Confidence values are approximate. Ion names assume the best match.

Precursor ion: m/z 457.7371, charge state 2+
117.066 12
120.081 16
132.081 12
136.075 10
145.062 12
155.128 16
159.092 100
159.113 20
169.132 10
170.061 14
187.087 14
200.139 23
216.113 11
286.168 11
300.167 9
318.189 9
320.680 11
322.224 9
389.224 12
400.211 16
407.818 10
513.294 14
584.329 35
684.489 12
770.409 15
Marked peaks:
* 155.13 = y1 +K(+8.01)
* 286.17 = y2 +M
* 400.21 = y3 +N
* 513.29 = y4 +L
* 584.33 = y5 +A
* 770.41 = y6 +W
* 145.06 = b2 +SG
* 117.07 = a2
* 159.09 = imm(W)
Peptide matches:
1. SGWALNMK(+8.01) | 0.99
Molecular formula: C34[13C]6H63N9[15N]2O11S | Species: Homo sapiens | Observed mass: 913.460 Da | Residues whose order the peaks leave open: S1-G2

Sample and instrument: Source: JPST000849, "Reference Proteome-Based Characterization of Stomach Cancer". Sample from Homo sapiens. Recorded for this sample: strain: MKN-45; material: cells; health: stomach cancer; fraction: fraction 7. Proteolytic enzyme: trypsin. How were the spectra acquired? On Q Exactive, using HCD.